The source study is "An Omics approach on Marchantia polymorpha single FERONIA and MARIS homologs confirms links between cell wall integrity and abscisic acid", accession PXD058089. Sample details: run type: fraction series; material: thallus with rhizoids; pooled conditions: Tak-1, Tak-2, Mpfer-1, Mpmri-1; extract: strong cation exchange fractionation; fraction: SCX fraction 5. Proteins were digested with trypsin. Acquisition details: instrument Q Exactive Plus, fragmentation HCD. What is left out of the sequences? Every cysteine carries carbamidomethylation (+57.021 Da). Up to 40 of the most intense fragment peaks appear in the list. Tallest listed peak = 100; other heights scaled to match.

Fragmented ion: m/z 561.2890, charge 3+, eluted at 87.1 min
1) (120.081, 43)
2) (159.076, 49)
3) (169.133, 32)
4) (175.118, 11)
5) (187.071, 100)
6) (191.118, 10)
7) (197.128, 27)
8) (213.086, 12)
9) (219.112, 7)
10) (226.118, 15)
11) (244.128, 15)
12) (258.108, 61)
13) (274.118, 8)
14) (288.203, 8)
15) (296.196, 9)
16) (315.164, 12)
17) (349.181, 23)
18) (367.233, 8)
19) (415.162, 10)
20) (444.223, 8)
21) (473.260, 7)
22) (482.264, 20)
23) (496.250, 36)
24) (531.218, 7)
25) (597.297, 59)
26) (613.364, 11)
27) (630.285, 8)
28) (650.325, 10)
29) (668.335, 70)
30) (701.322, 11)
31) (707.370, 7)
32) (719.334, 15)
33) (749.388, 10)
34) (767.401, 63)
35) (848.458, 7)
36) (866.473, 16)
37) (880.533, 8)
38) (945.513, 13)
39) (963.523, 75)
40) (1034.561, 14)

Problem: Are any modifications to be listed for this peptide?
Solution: Nope.

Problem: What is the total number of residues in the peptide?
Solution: 17 residues in total.

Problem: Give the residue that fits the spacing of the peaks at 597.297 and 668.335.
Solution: That is a gap of 71.038, so it matches alanine (A) (residue mass 71.037).

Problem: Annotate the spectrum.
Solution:
- 175.118: y1 +R
- 349.181: y3 +SS
- 496.250: y4 +F
- 597.297: y5 +T
- 668.335: y6 +A
- 767.401: y7 +V
- 866.473: y8 +V
- 963.523: y9 +P
- 482.264: y9++
- 1034.561: y10 +A
- 187.071: b2 +DA
- 258.108: b3 +A
- 719.334: b8
- 650.325: y6-H2O
- 749.388: y7-H2O
- 848.458: y8-H2O
- 945.513: y9-H2O
- 473.260: y9-H2O++
- 531.218: b6-H2O
- 630.285: b7-H2O
- 701.322: b8-H2O
- 159.076: a2
- 169.133: int. PV-CO
- 191.118: int. AF-CO
- 197.128: int. PV
- 219.112: int. AF
- 226.118: int. GSV-H2O
- 244.128: int. GSV
- 296.196: int. PVV
- 315.164: int. GSVA
- 367.233: int. VAPV
- 120.081: F immonium

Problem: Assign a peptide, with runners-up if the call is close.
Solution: DAAFGSVAPVVATFSSR (0.99)